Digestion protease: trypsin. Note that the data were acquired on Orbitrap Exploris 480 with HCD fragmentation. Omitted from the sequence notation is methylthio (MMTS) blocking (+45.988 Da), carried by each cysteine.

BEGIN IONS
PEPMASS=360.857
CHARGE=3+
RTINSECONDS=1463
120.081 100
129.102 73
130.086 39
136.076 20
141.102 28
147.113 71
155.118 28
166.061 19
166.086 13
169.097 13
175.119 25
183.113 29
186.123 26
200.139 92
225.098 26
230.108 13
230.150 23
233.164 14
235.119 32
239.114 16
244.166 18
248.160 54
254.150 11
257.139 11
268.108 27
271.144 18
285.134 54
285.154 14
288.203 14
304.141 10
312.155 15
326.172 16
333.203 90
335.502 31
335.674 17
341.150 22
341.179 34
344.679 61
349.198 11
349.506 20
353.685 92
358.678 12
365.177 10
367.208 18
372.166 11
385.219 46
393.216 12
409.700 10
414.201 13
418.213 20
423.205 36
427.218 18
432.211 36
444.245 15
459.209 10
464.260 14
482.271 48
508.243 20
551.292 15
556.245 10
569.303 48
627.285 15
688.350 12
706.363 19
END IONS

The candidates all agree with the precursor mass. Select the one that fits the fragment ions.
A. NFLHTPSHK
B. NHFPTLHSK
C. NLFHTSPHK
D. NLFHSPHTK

NLFHSPHTK, option D. Totals of matched b and y ions: 5 for A, 1 for B, 6 for C and 9 for D.

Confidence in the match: 0.99
Peak labels:
m/z 120.081: F immonium
m/z 353.685: y6^2+
m/z 200.139: a2
m/z 129.102: y1-H2O
m/z 147.113: y1
m/z 344.679: y6-H2O^2+
m/z 248.160: y2
m/z 285.134: internal FH
m/z 482.271: y4
m/z 569.303: y5
m/z 385.219: y3
m/z 130.086: y1-NH3
m/z 235.119: internal PH
m/z 225.098: internal HS
m/z 230.150: y2-H2O
m/z 418.213: y7-H2O^2+
m/z 706.363: y6
m/z 367.208: y3-H2O
m/z 427.218: y7^2+
m/z 239.114: internal HT
m/z 551.292: y5-H2O
m/z 464.260: y4-H2O
m/z 285.154: y5^2+
m/z 688.350: y6-H2O
m/z 372.166: internal FHS
m/z 257.139: internal FH-CO
m/z 459.209: internal HSPH